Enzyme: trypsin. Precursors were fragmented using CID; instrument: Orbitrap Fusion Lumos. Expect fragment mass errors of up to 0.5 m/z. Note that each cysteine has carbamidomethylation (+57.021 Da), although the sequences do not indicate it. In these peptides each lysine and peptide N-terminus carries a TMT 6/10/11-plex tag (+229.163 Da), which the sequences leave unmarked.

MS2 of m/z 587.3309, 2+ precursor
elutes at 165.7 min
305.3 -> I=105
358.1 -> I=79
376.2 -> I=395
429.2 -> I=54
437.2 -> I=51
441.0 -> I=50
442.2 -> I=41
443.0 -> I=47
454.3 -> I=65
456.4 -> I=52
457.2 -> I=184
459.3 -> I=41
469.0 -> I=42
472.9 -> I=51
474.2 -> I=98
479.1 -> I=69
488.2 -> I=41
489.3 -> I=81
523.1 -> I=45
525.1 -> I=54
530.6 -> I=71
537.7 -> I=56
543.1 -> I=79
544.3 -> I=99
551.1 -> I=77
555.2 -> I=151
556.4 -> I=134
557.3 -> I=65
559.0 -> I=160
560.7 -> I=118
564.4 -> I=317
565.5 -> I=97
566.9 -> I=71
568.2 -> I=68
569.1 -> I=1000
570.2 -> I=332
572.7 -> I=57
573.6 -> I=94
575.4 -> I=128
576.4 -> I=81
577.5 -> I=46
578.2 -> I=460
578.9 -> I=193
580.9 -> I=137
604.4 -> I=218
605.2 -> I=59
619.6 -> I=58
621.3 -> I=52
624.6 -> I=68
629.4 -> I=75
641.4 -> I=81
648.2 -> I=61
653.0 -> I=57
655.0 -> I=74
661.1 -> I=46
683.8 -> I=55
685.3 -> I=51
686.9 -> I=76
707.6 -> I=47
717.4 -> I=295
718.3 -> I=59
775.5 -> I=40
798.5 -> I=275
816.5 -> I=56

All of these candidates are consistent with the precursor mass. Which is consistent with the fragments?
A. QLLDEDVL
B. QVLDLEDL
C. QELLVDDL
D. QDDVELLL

(B)

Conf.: probable
Peak assignments: 376.2 -> y3 | 457.2 -> b2 | 489.3 -> y4 | 578.2 -> precursor-H2O(2+) | 604.4 -> y5 | 685.3 -> b4 | 717.4 -> y6 | 718.3 -> y6 isotope | 798.5 -> b5 | 816.5 -> y7